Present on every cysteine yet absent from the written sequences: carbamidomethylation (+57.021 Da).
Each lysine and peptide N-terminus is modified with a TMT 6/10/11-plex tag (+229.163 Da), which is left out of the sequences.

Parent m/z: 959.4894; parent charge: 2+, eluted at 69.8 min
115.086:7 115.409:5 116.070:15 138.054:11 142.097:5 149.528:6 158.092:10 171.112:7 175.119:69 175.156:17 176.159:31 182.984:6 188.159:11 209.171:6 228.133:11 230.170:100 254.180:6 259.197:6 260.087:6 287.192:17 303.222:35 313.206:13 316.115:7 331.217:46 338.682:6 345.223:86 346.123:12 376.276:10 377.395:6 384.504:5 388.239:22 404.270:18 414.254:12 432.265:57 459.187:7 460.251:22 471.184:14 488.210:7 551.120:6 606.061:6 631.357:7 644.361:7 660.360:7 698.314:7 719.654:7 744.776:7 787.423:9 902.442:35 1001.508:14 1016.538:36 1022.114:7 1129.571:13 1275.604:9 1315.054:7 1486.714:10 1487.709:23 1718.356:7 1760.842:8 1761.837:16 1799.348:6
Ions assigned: y1+ +R 175.119, y3+ +AV 345.223, y4+ +D 460.251, y9+ 1016.538, y12+ +SGD 1275.604, y14+ +PN 1486.714, b1+ +T 331.217, b2+ +T 432.265, b6+ 787.423, b7+ +D 902.442, b8+ +V 1001.508, b9+ +Q 1129.571, y1-NH3+ 158.092, b2-H2O+ 414.254, a1+ 303.222, a2+ 404.270, internal AV 171.112, internal VQ 228.133, internal SGD 260.087, internal EDA 316.115, internal TED 346.123, internal PNSGD 471.184, whole tag 230.170
Rank 1: TTPNSGDVQVTEDAVR
Match probability: 99%
Close rivals: none in contention
Chemical formula: C76[13C]4H133N22[15N]O31 | Theoretical neutral mass: 1916.9642 Da | Error: +0.0 ppm | Cleavages seen: 10 of 15 | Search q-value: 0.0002 | Taxon: Homo sapiens | Measured neutral mass: 1916.964 Da | Order not fixed by the main ion series: P3-N4, S5-G6, V10-E12, A14-V15

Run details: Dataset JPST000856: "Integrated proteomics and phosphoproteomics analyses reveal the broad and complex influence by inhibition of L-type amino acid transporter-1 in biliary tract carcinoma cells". The sample material stems from Homo sapiens. Recorded for this sample: strain: KKU-100; material: biliary tract cancer cells; extract: whole proteome. Enzymatic digestion was performed using trypsin. Measured on Q Exactive.